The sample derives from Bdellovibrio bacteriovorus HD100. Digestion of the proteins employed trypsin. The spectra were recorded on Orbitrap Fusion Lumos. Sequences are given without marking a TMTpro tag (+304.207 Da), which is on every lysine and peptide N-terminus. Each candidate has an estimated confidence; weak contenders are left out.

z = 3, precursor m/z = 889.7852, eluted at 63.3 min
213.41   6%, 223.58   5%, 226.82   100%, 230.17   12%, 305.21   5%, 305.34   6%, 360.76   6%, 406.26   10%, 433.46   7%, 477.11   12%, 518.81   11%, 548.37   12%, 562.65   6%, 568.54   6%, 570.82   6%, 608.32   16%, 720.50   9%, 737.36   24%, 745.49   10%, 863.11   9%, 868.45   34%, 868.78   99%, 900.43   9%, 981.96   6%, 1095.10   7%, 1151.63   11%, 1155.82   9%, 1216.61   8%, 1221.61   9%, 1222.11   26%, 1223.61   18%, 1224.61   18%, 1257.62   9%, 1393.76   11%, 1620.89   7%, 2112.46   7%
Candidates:
  TSDEYM[Oxidation]QVLEDNSDKLR (99%)
Mods: oxidation on M6
Matched intensity: 44%
Bond coverage: 9 of 16
Protein's organism: Bdellovibrio bacteriovorus
Observed mass: 2666.334 Da
Residues the ladder does not order: S2-D3, Q7-V8, L9-E10, N12-D14, K15-R17
Explained peaks: 305.21 -> whole tag | 360.76 -> y3^2 | 406.26 -> b1 | 518.81 -> y6^2 | 608.32 -> b3 | 720.50 -> y3 | 737.36 -> b4 | 868.45 -> precursor-CH4SO^3 | 868.78 -> precursor-CH4SO^3 iso1 | 900.43 -> b5 | 1151.63 -> y7 | 1393.76 -> y9 | 1620.89 -> y11